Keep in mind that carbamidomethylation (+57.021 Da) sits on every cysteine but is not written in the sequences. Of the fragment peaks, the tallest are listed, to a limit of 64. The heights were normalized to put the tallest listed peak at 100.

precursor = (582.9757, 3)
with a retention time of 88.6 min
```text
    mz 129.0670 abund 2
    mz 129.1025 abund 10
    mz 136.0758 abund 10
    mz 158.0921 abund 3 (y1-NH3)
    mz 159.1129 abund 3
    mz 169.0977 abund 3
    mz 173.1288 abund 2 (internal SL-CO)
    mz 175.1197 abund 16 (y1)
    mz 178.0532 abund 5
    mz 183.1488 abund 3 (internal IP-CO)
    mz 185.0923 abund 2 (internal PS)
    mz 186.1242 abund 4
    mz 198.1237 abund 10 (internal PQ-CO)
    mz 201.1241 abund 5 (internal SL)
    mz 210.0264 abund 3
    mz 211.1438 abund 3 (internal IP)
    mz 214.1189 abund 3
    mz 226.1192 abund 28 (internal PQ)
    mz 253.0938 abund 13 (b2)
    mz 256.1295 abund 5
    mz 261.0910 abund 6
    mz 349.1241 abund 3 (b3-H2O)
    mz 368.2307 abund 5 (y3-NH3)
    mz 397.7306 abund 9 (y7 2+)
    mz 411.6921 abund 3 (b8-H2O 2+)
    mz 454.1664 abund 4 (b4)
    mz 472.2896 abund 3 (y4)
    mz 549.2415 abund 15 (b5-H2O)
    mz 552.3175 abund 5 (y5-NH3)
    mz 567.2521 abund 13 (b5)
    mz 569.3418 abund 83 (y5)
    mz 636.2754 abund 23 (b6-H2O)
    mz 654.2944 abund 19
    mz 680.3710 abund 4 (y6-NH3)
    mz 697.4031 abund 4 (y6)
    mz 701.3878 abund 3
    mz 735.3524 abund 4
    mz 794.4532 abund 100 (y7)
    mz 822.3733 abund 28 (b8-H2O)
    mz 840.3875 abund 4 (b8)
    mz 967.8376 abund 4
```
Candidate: HDNSLSVSIPQPSPLR
Match confidence: 99%
PTMs: none; Chemical formula: C75H123N23O25; Monoisotopic mass: 1745.9060 Da; Mass error: -0.4 ppm; Matched intensity: 82%; Bonds covered: 9 of 15; Protein match: Aggrecan core protein (ACAN, P16112); Location: 25-40; Species: Homo sapiens; Peptide ends: one end was not made by the enzyme

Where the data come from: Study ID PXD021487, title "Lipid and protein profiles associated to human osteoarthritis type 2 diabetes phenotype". The sample analysed here came from Homo sapiens. Cartilage proteins digested with trypsin; peptides trapped and separated on a PepMap C18 nano column (180 min acetonitrile gradient), Q Exactive positive mode DDA top-10; label-free quantification in Proteome Discoverer 2.2. Experimental condition: material: cartilage; clinical group: osteoarthritis. The proteins were cleaved with trypsin. The mass spectrometer used was Q Exactive, with HCD as the fragmentation method.